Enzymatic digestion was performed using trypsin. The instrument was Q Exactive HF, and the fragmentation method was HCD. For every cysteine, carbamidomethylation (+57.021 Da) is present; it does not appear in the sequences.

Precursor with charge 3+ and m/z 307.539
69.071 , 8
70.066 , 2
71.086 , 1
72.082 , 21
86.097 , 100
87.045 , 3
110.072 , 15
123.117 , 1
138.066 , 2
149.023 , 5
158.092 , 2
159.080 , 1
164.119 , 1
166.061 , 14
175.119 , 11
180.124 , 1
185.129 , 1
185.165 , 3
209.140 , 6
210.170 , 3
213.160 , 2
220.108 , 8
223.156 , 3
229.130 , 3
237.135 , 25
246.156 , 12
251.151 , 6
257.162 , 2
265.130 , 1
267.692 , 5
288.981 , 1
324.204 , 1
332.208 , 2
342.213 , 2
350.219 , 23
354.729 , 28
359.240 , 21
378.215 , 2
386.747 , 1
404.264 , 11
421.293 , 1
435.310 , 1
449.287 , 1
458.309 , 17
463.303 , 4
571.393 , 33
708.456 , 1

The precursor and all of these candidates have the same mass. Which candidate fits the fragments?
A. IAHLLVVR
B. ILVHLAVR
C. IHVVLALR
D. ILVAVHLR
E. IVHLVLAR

Final answer: E, IVHLVLAR. Per candidate, the matched b and y ions number 3 for A, 4 for B, 8 for C, 2 for D and 12 for E.

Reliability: confident
Explained peaks:
y1 175.119
y2 246.156
y3 359.240
y3 2+ 180.124
y4 458.309
y5 571.393
y6 708.456
y6 2+ 354.729
y7 2+ 404.264
b2 213.160
b3 350.219
b4 463.303
y1-NH3 158.092
y2-NH3 229.130
y3-NH3 342.213
b3-H2O 332.208
a2 185.165
a4 435.310
int LA 185.129
int VH-CO 209.140
int HL-CO 223.156
int VH 237.135
int HL 251.151
int VHLV 449.287
immonium V 72.082
immonium L/I 86.097
immonium H 110.072